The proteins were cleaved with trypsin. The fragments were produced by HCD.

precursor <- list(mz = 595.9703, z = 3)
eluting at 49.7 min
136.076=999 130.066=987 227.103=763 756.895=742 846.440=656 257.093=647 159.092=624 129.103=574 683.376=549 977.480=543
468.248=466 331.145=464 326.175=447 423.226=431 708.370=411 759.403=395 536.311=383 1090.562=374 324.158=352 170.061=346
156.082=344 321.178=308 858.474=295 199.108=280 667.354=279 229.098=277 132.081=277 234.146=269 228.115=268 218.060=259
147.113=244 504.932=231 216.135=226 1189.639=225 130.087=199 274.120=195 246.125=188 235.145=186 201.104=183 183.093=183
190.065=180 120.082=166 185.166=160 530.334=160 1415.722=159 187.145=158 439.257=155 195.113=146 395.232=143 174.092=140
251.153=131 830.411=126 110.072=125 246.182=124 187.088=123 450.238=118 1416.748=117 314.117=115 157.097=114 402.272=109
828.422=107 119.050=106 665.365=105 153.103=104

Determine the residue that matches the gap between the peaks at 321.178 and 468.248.
Difference 147.070, in line with phenylalanine (F) (residue mass 147.068).

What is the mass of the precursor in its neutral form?
1784.889 Da, the result of (m/z minus 1.00728) times 3.

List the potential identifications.
WSPPEVLMYSKFSSK
Assignment confidence: 0.99

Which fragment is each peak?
{"120.082": "immonium F", "129.103": "y1-H2O", "130.087": "y1-NH3", "136.076": "immonium Y", "147.113": "y1", "159.092": "immonium W", "195.113": "internal-PP", "199.108": "internal-PE-CO", "216.135": "y2-H2O", "227.103": "internal-PE", "234.146": "y2", "246.125": "a2", "274.120": "b2", "321.178": "y3", "324.158": "internal-PPE", "326.175": "internal-PEV", "423.226": "internal-PPEV", "439.257": "internal-PEVL", "450.238": "y4-H2O", "468.248": "y4", "504.932": "y13+++", "536.311": "internal-PPEVL", "665.365": "y6-H2O", "667.354": "internal-PPEVLM", "683.376": "y6", "708.370": "y12++", "756.895": "y13++", "828.422": "y7-H2O", "846.440": "y7", "977.480": "y8", "1090.562": "y9", "1189.639": "y10", "1415.722": "y12"}